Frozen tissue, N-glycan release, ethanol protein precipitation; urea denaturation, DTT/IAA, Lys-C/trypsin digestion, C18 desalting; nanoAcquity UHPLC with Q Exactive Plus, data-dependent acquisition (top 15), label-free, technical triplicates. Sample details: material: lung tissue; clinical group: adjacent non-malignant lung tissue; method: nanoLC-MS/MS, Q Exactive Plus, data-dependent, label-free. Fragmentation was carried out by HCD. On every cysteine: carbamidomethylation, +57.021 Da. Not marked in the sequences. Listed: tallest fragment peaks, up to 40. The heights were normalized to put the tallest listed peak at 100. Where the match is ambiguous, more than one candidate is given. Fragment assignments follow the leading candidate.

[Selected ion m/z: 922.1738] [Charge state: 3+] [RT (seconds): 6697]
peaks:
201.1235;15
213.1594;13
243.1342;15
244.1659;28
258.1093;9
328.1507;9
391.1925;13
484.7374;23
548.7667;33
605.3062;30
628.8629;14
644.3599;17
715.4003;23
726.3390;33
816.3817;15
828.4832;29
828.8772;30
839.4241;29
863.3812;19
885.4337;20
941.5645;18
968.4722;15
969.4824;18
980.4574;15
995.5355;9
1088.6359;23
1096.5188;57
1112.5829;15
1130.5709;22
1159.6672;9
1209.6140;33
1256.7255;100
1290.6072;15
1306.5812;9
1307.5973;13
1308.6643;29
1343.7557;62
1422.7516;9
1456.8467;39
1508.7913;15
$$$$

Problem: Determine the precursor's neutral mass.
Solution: By the relation M = (m/z − 1.00728) × 3, M is 2763.500 Da.

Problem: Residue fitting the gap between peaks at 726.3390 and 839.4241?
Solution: It works out to 113.0851, which fits leucine or isoleucine (L/I) (residue mass 113.0841).

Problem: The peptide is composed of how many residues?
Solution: The peptide is 26 residues long.

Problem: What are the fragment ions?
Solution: 201.1235 (internal-LS); 213.1594 (internal-IV); 243.1342 (internal-EL); 244.1659 (y2); 258.1093 (internal-EQ); 484.7374 (b9^2); 548.7667 (b10^2); 605.3062 (b11^2); 628.8629 (y12^2); 644.3599 (y6); 715.4003 (y7); 726.3390 (b7); 828.4832 (y8); 839.4241 (b8); 941.5645 (y9); 968.4722 (b9); 969.4824 (b9+i); 1088.6359 (y10); 1096.5188 (b10); 1159.6672 (y11); 1209.6140 (b11); 1256.7255 (y12); 1308.6643 (b12); 1343.7557 (y13); 1456.8467 (y14); 1508.7913 (b14)

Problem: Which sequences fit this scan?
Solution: KNADPAELEQIVLSPAFILAAESLPK (high)